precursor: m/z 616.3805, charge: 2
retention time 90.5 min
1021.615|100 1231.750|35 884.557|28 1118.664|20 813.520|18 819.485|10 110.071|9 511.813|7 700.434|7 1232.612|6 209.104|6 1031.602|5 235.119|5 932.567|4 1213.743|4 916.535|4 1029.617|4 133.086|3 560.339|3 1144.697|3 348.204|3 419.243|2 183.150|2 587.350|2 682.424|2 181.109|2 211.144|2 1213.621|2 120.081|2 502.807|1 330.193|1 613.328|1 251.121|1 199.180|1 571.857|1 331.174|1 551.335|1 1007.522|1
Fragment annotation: 110.071 [imm. H], 181.109 [internal HA-CO], 183.150 [a2], 209.104 [internal HA], 211.144 [b2], 235.119 [internal PH], 330.193 [b3-H2O], 348.204 [b3], 419.243 [b4], 571.857 [b10++], 587.350 [y5], 682.424 [y6-H2O], 700.434 [y6], 813.520 [y7], 884.557 [y8], 1021.615 [y9], 1029.617 [b9], 1118.664 [y10], 1231.750 [prec]
Proposed sequence: LPHAILRLDLA
Confidence in the match: high, 98%
Modified residues: none; Calculated mass: 1230.7448 Da; Precursor mass error: +1.3 ppm; Intensity explained: 80%

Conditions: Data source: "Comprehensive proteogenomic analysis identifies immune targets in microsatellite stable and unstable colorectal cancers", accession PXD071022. Sample organism: Homo sapiens. Sample conditions: material: primary tumor tissue (large intestine); clinical group: mucinous adenocarcinoma; extract: HLA class I peptides (W6/32 immunoprecipitation). Digestion protocol: none (no protease). These spectra were measured on Orbitrap Ascend.